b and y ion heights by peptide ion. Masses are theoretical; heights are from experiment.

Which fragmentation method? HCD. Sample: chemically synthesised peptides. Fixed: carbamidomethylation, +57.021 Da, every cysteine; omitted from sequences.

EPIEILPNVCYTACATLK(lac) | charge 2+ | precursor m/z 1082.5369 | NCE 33
mz=219.13; i=13; id=y1
mz=227.10; i=391; id=b2
mz=340.19; i=899; id=b3
mz=469.23; i=122; id=b4
mz=582.31; i=1000; id=b5
mz=695.40; i=17; id=b6
mz=792.45; i=443; id=b7

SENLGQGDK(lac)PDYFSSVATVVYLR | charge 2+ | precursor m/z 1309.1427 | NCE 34
mz=175.12; i=526; id=y1
mz=217.08; i=351; id=b2
mz=288.20; i=250; id=y2
mz=331.12; i=646; id=b3
mz=444.21; i=329; id=b4
mz=451.27; i=516; id=y3
mz=501.23; i=126; id=b5
mz=550.33; i=531; id=y4
mz=629.29; i=72; id=b6
mz=649.40; i=189; id=y5
mz=750.45; i=361; id=y6
mz=801.34; i=89; id=b8
mz=821.49; i=437; id=y7
mz=920.56; i=90; id=y8
mz=1001.45; i=92; id=b9
mz=1007.59; i=218; id=y9
mz=1094.62; i=424; id=y10
mz=1241.69; i=327; id=y11
mz=1404.75; i=341; id=y12
mz=1519.78; i=106; id=y13
mz=1616.83; i=1000; id=y14
mz=1816.95; i=99; id=y15
mz=1989.00; i=93; id=y17

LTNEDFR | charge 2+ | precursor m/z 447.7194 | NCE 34
mz=175.12; i=209; id=y1
mz=215.14; i=101; id=b2
mz=322.19; i=1000; id=y2
mz=437.21; i=117; id=y3
mz=458.22; i=5; id=b4
mz=566.26; i=115; id=y4
mz=680.30; i=633; id=y5
mz=781.35; i=538; id=y6

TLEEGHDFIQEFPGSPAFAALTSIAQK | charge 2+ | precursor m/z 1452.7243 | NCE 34
mz=147.11; i=258; id=y1
mz=275.17; i=180; id=y2
mz=346.21; i=417; id=y3
mz=459.29; i=225; id=y4
mz=546.32; i=281; id=y5
mz=647.37; i=487; id=y6
mz=667.30; i=312; id=b6
mz=760.46; i=233; id=y7
mz=782.33; i=1000; id=b7
mz=929.40; i=731; id=b8
mz=1042.48; i=798; id=b9
mz=1170.54; i=404; id=b10
mz=1217.69; i=323; id=y12
mz=1299.59; i=779; id=b11
mz=1446.65; i=608; id=b12
mz=1458.80; i=540; id=y15

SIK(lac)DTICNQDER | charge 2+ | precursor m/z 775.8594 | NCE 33
mz=175.12; i=1000; id=y1
mz=201.12; i=443; id=b2
mz=304.16; i=837; id=y2
mz=401.24; i=462; id=b3
mz=419.19; i=192; id=y3
mz=516.27; i=105; id=b4
mz=547.25; i=215; id=y4
mz=661.29; i=524; id=y5

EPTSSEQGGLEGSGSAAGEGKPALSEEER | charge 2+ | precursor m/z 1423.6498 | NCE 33
mz=930.45; i=1000; id=y8
mz=1115.57; i=292; id=y10
mz=1301.63; i=203; id=y12
mz=1372.67; i=154; id=y13

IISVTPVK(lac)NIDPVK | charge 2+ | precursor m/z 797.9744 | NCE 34
mz=147.11; i=146; id=y1
mz=227.18; i=342; id=b2
mz=246.18; i=20; id=y2
mz=314.21; i=224; id=b3
mz=343.23; i=306; id=y3
mz=458.26; i=110; id=y4
mz=492.79; i=12; id=y8²⁺
mz=514.32; i=41; id=b5
mz=541.32; i=161; id=y9²⁺
mz=571.34; i=61; id=y5
mz=591.84; i=96; id=y10²⁺
mz=685.39; i=146; id=y6
mz=885.50; i=174; id=y7
mz=984.57; i=63; id=y8
mz=1081.63; i=1000; id=y9
mz=1182.67; i=401; id=y10
mz=1281.74; i=69; id=y11
mz=1368.77; i=405; id=y12

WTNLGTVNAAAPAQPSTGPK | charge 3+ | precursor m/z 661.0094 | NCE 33
mz=147.11; i=173; id=y1
mz=244.17; i=47; id=y2
mz=288.13; i=48; id=b2
mz=301.19; i=79; id=y3
mz=402.18; i=41; id=b3
mz=402.23; i=96; id=y4
mz=441.74; i=272; id=y9²⁺
mz=477.26; i=39; id=y10²⁺
mz=489.27; i=31; id=y5
mz=515.26; i=52; id=b4
mz=586.32; i=720; id=y6
mz=673.33; i=63; id=b6
mz=714.38; i=128; id=y7
mz=772.40; i=50; id=b7
mz=785.42; i=191; id=y8
mz=882.47; i=1000; id=y9
mz=886.44; i=150; id=b8
mz=953.51; i=176; id=y10
mz=957.48; i=56; id=b9
mz=1024.54; i=75; id=y11
mz=1095.58; i=31; id=y12

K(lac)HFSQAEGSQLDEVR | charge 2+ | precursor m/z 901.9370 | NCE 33
mz=175.12; i=191; id=y1
mz=274.19; i=162; id=y2
mz=338.18; i=1000; id=b2
mz=403.23; i=134; id=y3
mz=485.25; i=325; id=b3
mz=518.26; i=40; id=y4
mz=572.28; i=56; id=b4
mz=631.34; i=38; id=y5
mz=771.38; i=36; id=b6
mz=801.88; i=143; id=y14²⁺
mz=900.42; i=52; id=b7
mz=903.45; i=290; id=y8
mz=957.44; i=45; id=b8
mz=1032.50; i=199; id=y9
mz=1103.53; i=250; id=y10
mz=1231.59; i=92; id=y11
mz=1318.62; i=474; id=y12
mz=1465.69; i=681; id=y13

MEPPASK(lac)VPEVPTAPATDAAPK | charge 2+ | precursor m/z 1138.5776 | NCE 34
mz=147.11; i=57; id=y1
mz=244.17; i=500; id=y2
mz=261.09; i=94; id=b2
mz=315.20; i=127; id=y3
mz=386.24; i=131; id=y4
mz=501.27; i=43; id=y5
mz=526.23; i=40; id=b5
mz=602.31; i=55; id=y6
mz=770.40; i=495; id=y8
mz=813.38; i=115; id=b7
mz=841.44; i=115; id=y9
mz=912.45; i=319; id=b8
mz=1008.54; i=242; id=y20²⁺
mz=1039.54; i=590; id=y11
mz=1138.61; i=274; id=y12
mz=1364.71; i=1000; id=y14
mz=1463.77; i=87; id=y15

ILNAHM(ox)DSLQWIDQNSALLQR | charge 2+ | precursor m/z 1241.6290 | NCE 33
mz=175.12; i=479; id=y1
mz=227.18; i=257; id=b2
mz=303.18; i=218; id=y2
mz=341.22; i=375; id=b3
mz=412.26; i=175; id=b4
mz=416.26; i=343; id=y3
mz=529.35; i=220; id=y4
mz=549.31; i=410; id=b5
mz=600.38; i=253; id=y5
mz=687.41; i=224; id=y6
mz=696.35; i=137; id=b6
mz=801.46; i=244; id=y7
mz=929.52; i=1000; id=y8
mz=1011.49; i=125; id=b9
mz=1036.00; i=123; id=y17²⁺
mz=1044.54; i=921; id=y9
mz=1139.55; i=178; id=b10
mz=1157.63; i=693; id=y10
mz=1325.63; i=120; id=b11
mz=1343.71; i=623; id=y11
mz=1471.77; i=465; id=y12
mz=1584.85; i=214; id=y13
mz=1671.88; i=403; id=y14
mz=1786.91; i=423; id=y15

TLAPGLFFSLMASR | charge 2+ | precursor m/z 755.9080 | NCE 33
mz=175.12; i=104; id=y1
mz=215.14; i=579; id=b2
mz=262.15; i=32; id=y2
mz=286.18; i=74; id=b3
mz=333.19; i=50; id=y3
mz=464.23; i=116; id=y4
mz=577.31; i=99; id=y5
mz=613.32; i=288; id=y11²⁺
mz=648.84; i=34; id=y12²⁺
mz=664.34; i=413; id=y6
mz=811.41; i=650; id=y7
mz=958.48; i=866; id=y8
mz=1071.57; i=174; id=y9
mz=1128.59; i=389; id=y10
mz=1225.64; i=1000; id=y11
mz=1296.68; i=248; id=y12

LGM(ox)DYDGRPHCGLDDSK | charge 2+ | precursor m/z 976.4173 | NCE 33
mz=171.11; i=213; id=b2
mz=234.14; i=1000; id=y2
mz=349.17; i=468; id=y3
mz=464.20; i=461; id=y4
mz=634.30; i=288; id=y6
mz=919.88; i=207; id=y16²⁺
mz=924.39; i=297; id=b8

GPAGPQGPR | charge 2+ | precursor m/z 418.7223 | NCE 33
mz=155.08; i=81; id=b2
mz=175.12; i=631; id=y1
mz=226.12; i=31; id=b3
mz=272.17; i=175; id=y2
mz=329.19; i=1000; id=y3
mz=380.19; i=52; id=b5
mz=457.25; i=695; id=y4
mz=554.30; i=78; id=y5
mz=682.36; i=452; id=y7